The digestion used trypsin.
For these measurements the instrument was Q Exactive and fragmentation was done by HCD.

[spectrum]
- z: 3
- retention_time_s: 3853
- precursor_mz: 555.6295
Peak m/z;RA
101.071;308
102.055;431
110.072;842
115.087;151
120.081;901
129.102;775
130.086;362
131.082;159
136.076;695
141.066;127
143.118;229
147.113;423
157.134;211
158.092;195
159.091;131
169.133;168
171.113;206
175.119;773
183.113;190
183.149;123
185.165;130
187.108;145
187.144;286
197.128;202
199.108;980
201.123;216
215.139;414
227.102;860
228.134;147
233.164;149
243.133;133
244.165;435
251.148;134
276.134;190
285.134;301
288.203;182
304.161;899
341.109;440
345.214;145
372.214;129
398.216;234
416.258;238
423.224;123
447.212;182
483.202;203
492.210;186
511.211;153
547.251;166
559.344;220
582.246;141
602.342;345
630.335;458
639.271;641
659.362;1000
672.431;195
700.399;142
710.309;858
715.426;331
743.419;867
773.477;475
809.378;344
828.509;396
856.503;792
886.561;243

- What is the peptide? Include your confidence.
  RPYGVGLLVAGYDER
Estimated confidence: confident, 99%

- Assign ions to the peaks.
  175.119 = y1, 304.161 = y2, 582.246 = y4, 639.271 = y5, 710.309 = y6, 809.378 = y7, 630.335 = b6, 743.419 = b7, 372.214 = b7++, 856.503 = b8, 158.092 = y1-NH3, 602.342 = a6, 715.426 = a7, 828.509 = a8, 228.134 = internal VAG, 102.055 = imm. E, 136.076 = imm. Y

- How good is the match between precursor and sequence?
  The calculated m/z comes out at 555.6300, for an error of -0.9 ppm.

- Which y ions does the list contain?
  y1, y2, y4, y5, y6 and y7.

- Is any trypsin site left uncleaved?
  Zero.